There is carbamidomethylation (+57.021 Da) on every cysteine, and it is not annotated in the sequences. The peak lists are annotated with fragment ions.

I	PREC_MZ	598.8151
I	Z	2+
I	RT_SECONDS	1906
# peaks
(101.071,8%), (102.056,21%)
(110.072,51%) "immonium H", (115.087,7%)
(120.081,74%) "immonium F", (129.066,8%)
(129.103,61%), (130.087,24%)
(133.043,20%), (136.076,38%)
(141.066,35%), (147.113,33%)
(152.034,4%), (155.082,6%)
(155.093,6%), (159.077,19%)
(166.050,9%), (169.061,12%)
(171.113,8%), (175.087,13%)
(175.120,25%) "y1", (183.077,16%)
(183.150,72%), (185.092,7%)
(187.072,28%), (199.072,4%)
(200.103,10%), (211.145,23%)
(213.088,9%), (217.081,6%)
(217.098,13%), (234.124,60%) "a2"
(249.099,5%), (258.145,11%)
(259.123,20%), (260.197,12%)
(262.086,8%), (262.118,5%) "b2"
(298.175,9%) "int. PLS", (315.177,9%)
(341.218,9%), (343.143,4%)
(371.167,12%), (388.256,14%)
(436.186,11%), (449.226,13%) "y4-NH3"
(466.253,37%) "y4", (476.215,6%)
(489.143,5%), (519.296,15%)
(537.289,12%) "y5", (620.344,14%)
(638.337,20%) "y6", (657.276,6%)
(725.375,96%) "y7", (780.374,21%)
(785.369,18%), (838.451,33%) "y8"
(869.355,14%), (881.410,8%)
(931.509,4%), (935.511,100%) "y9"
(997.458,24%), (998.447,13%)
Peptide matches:
* NFPLSTAPGHR: 0.99
Molecular formula: C53H81N17O15 | Mass error: +4.9 ppm | Explained intensity: 41% | Bond coverage: 7 of 10 | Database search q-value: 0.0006 | Measured neutral mass: 1195.616 Da | Stretches of unproven order: N1-F2, P8-H10

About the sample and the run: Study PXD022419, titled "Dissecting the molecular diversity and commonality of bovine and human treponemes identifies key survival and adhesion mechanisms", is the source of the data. Recorded for this sample: organism: Treponema sp. T19; material: cell pellet. The protease here was trypsin. The data come from Q Exactive.